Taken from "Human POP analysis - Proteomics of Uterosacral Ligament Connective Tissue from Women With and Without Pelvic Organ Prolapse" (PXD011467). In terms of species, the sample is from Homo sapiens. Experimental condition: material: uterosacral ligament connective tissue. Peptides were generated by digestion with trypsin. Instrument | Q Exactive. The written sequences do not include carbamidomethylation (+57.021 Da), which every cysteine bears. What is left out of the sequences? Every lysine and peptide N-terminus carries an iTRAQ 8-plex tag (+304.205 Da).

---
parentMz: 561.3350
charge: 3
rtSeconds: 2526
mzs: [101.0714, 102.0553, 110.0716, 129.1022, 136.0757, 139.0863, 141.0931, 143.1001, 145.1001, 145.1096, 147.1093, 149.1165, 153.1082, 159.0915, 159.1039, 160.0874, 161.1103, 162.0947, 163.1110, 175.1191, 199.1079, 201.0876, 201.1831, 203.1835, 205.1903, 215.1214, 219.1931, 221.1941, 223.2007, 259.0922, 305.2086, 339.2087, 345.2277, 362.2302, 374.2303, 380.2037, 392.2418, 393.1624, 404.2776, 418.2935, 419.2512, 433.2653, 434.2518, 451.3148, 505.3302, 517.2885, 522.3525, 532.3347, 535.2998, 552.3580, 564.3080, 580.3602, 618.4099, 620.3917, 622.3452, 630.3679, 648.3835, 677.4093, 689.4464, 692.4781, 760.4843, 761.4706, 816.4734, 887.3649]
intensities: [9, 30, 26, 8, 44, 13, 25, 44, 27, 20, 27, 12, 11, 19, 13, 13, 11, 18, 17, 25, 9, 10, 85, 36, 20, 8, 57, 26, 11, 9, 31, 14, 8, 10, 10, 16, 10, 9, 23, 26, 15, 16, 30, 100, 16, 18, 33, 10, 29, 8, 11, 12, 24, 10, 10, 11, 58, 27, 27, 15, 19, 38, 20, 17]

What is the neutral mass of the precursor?
1680.983 Da, from (m/z − 1.00728) × 3.

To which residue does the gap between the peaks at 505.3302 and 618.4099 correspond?
A difference of 113.0797 is observed; it matches leucine or isoleucine (L/I), residue mass 113.0841.

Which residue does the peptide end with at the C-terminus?
Lysine [K].

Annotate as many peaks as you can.
451.31 is y1 | 522.35 is y2 | 305.21 is whole tag | 102.06 is imm(E) | 689.45 is b4 | 618.41 is b3 | 760.48 is b5 | 505.33 is b2 | 392.24 is b1

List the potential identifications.
- SLLAAEEAAAK (prob. 99%)